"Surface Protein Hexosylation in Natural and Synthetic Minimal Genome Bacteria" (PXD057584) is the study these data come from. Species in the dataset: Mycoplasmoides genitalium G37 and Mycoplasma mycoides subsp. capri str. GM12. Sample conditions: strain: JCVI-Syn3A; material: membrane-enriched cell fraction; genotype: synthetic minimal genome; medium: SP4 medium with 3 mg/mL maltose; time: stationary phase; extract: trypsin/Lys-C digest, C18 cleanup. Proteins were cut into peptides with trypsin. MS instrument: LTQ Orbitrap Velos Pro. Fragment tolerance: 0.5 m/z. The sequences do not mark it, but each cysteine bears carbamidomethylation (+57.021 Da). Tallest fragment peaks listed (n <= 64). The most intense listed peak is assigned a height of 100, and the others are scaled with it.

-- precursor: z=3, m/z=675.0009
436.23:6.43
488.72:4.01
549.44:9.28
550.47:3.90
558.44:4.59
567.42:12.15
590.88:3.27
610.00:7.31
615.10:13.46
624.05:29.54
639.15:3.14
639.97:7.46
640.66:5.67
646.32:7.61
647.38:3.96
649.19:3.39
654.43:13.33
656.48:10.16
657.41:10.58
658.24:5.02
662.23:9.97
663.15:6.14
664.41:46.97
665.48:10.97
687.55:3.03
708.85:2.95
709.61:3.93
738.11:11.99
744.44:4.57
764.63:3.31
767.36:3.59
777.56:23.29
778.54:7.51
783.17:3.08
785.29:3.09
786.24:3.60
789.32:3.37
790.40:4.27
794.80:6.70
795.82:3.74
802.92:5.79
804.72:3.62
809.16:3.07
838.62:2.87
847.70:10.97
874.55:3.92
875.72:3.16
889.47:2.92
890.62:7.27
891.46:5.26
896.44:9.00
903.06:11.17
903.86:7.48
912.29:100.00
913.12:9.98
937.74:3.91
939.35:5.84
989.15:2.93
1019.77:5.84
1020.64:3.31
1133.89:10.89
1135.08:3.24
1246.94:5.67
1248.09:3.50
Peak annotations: y3 at 436.23 | y4 at 549.44 | y5 at 664.41 | y6 at 777.56 | y7 at 890.62 | y8 at 1019.77 | y13++ at 847.70 | y14++ at 912.29 | b6 at 744.44 | b10++ at 624.05 | b12++ at 738.11 | y14-H2O++ at 903.06 | b10-H2O++ at 615.10 | y4 M+1 at 550.47 | y5 M+1 at 665.48 | y6 M+1 at 778.54 | y8 M+1 at 1020.64
Candidate: SIENYHFLELLDLCEK, 0.99
Modifications: only the fixed ones; Formula: C91H139N21O29S; Backbone bonds with an ion: 9 of 15; Neutral mass: 2021.981 Da; Order not shown by the fragments: S1-I2, N4-H6, F7-L8, C14-K16